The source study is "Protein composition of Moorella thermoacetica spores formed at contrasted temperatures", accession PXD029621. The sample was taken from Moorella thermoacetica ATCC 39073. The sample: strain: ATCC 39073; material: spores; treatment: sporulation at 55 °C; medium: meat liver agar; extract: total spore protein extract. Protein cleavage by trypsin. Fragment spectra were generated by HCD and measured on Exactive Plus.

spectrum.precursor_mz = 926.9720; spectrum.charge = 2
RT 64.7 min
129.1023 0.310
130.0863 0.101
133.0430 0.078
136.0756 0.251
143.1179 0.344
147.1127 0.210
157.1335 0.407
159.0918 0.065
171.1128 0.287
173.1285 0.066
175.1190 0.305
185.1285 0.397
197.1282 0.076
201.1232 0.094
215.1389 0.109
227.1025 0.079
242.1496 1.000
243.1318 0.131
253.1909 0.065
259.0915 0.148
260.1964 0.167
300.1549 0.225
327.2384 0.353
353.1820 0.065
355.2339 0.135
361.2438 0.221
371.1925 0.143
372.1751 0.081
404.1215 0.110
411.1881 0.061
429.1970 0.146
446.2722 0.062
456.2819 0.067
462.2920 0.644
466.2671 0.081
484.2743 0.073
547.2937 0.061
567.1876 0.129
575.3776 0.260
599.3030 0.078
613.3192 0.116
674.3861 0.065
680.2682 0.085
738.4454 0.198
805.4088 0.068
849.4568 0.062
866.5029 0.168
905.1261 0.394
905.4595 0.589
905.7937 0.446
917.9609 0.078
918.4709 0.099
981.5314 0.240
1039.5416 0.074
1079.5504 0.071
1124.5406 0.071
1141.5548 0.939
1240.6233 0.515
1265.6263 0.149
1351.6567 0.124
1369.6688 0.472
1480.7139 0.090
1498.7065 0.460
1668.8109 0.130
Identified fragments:
- y1 +K, 147.1127
- y2 +L, 260.1964
- y3 +T, 361.2438
- y4 +T, 462.2920
- y5 +I, 575.3776
- y6 +Y, 738.4454
- y7 +Q, 866.5029
- y8 +D, 981.5314
- y9 +C[Carbamidomethyl], 1141.5548
- y10 +V, 1240.6233
- y11 +E, 1369.6688
- y12 +E, 1498.7065
- y14 +GL, 1668.8109
- b2 +AL, 185.1285
- b3 +G, 242.1496
- b4 +L, 355.2339
- b5 +E, 484.2743
- b6 +E, 613.3192
- y1-H2O, 129.1023
- y1-NH3, 130.0863
- y11-H2O, 1351.6567
- b5-H2O, 466.2671
- a2, 157.1335
- a4, 327.2384
- a5, 456.2819
- parent-H2O++, 917.9609
- int(LG-CO), 143.1179
- int(LG), 171.1128
- int(IT-H2O), 197.1282
- int(IT), 215.1389
- int(LE), 243.1318
- int(EE), 259.0915
- int(GLE), 300.1549
- int(LEE), 372.1751
- int(C[Carbamidomethyl]DQ), 404.1215
- int(GLEE), 429.1970
- int(C[Carbamidomethyl]DQY), 567.1876
- immonium C(cam), 133.0430
- immonium Y, 136.0756
- parent-H2O++ iso1, 918.4709
Assignment: ALGLEEVC[Carbamidomethyl]DQYITTLK
Match confidence: 99%
Modified residues: carbamidomethylation on C8
Theoretical neutral mass: 1851.9288 Da
Error: +0.3 ppm
Matched intensity: 75%
Bond coverage: 14 of 15
Taxon: Moorella thermoacetica
Neutral mass: 1851.929 Da